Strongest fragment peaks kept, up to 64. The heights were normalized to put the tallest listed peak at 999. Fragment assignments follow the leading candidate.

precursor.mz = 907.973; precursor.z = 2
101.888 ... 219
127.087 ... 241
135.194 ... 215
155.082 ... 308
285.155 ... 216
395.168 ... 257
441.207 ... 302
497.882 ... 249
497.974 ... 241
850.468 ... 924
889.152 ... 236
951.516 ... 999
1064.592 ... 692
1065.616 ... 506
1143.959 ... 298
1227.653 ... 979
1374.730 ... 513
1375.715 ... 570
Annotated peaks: 850.468 is y8, 951.516 is y9, 1064.592 is y10, 1227.653 is y11, 1374.730 is y12, 155.082 is b2, 441.207 is b5, 127.087 is a2
Likeliest peptide: GPASQFYITPSTSLSPR(+6.02)
Confidence in the match: probable, 90%
PTMs: a heavy SILAC label on R17 | Molecular formula: C75[13C]6H125N21O26 | Share of listed intensity explained: 62% | Cleavages seen: 6 of 16 | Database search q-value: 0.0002 | Protein match: YLP motif-containing protein 1 (YLPM1, P49750) | Protein positions: 815-831 | Species: Homo sapiens | Neutral mass: 1813.931 Da | Order not shown by the fragments: G1-P2, A3-Q5, P10-R17

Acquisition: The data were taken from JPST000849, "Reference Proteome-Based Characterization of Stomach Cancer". Organism(s): Homo sapiens. Sample conditions: strain: SNU-1; material: cells; health: stomach cancer; fraction: fraction 7. Proteins were digested with trypsin. MS/MS on Q Exactive, fragmentation by HCD.